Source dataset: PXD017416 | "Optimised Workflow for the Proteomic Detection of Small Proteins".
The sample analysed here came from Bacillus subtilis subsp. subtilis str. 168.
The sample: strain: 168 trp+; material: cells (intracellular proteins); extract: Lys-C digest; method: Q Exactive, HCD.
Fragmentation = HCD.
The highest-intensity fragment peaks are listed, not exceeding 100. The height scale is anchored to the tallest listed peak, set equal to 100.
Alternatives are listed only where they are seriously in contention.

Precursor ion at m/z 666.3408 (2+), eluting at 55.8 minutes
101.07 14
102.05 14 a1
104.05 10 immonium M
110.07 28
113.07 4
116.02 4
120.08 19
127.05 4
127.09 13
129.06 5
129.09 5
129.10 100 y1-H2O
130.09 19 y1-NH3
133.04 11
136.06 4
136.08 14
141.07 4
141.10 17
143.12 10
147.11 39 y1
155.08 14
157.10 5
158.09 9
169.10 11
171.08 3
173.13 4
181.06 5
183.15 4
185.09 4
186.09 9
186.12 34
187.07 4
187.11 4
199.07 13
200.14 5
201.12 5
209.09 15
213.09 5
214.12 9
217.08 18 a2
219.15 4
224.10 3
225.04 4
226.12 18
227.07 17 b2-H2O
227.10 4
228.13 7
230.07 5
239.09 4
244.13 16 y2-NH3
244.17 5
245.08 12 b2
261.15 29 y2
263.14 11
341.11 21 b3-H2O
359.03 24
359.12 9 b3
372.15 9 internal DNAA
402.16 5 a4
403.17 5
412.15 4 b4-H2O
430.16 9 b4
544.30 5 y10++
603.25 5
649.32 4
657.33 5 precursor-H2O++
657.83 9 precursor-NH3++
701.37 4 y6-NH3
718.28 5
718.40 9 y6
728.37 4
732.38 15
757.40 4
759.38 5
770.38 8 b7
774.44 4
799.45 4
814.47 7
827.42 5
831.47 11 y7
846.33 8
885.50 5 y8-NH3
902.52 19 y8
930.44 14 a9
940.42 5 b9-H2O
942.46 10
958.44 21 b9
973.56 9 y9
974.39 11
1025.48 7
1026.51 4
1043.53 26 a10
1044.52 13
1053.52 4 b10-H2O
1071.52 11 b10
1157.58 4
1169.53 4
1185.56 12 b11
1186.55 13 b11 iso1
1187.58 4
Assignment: EDNAAIRGMINK
Probability: 0.99
Not ruled out: none in contention
Modifications: none; Precursor error: +0.5 ppm; Protein: Large ribosomal subunit protein uL30 (rpmD, P19947); Residues: 38-49; Termini: one end was not made by the enzyme